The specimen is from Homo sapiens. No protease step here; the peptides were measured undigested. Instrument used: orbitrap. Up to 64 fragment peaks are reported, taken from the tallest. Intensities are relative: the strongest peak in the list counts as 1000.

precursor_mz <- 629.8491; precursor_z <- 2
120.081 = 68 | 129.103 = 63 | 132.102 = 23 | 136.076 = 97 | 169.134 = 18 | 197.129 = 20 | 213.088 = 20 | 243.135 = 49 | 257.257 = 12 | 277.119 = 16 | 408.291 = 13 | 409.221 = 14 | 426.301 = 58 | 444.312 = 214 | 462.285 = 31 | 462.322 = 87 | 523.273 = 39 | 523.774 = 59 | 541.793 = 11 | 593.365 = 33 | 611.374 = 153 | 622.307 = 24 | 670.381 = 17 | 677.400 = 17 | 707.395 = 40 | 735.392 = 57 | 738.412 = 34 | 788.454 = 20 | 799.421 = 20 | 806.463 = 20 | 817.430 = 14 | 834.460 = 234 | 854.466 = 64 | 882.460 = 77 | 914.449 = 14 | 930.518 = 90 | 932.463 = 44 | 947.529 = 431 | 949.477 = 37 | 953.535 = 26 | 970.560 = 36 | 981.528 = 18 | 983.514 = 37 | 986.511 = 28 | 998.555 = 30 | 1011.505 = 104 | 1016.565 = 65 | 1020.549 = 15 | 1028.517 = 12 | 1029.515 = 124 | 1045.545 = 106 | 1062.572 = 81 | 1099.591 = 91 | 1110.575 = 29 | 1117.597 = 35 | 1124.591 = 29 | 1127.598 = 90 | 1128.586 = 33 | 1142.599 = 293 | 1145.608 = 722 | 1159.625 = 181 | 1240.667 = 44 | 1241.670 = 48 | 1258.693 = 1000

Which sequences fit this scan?
VPDNRRLFEL, very high

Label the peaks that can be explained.
| m/z | ion |
|---|---|
| 132.102 | y(1) |
| 677.400 | y(5) |
| 1062.572 | y(8) |
| 1159.625 | y(9) |
| 197.129 | b(2) |
| 998.555 | b(8) |
| 1127.598 | b(9) |
| 243.135 | y(2)-H2O |
| 930.518 | y(7)-NH3 |
| 1045.545 | y(8)-NH3 |
| 523.273 | y(8)-NH3^2 |
| 1142.599 | y(9)-NH3 |
| 834.460 | b(7)-NH3 |
| 981.528 | b(8)-NH3 |
| 1110.575 | b(9)-NH3 |
| 169.134 | a(2) |
| 970.560 | a(8) |
| 1258.693 | parent |
| 120.081 | immonium F |

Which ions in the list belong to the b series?
b2, b8 and b9.

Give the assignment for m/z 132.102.
The annotation at m/z 132.102 is y(1), which stands for the last residue (L), charge 1+.

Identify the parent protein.
EH domain-containing protein 2 (EHD2, Q9NZN4), residues 264 to 273.

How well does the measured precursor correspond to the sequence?
A theoretical m/z of 629.8488 puts the error at +0.5 ppm.